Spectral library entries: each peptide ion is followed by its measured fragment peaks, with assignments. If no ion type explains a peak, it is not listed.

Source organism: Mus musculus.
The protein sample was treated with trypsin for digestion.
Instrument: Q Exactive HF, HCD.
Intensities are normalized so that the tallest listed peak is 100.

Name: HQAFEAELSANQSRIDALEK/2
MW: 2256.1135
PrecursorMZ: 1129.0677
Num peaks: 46
110.072 37 immonium H
248.115 9 b2-H2O
249.098 22 b2-NH3
266.125 76 b2
276.156 4 y2
319.151 16 b3-H2O
337.162 23 b3
456.240 4 a4
460.277 35 y4
484.231 17 b4
575.305 11 y5
613.273 23 b5
684.312 14 b6
785.368 4 b14++
813.351 29 b7
899.438 11 b16++
926.439 21 b8
931.519 7 y8
934.946 16 b17++
991.491 33 b18++
996.507 19 y18++
1013.476 7 b9
1047.497 4 b19-NH3++
1051.534 3 y19-H2O++
1052.026 22 y19-NH3++
1056.013 66 b19++
1059.584 3 y9
1060.539 33 y19++
1066.501 3 b10-H2O
1084.498 7 b10
1120.069 58 p-H2O++
1120.557 100 p-NH3++
1173.639 13 y10
1244.658 18 y11
1314.675 4 y12-NH3
1326.620 7 b12
1331.690 38 y12
1444.773 21 y13
1573.822 15 y14
1644.852 23 y15
1682.832 4 b15
1773.892 12 y16
1797.875 21 b16
1920.975 14 y17
1975.000 3 y18-NH3
1992.019 32 y18
Assignment confidence: 99%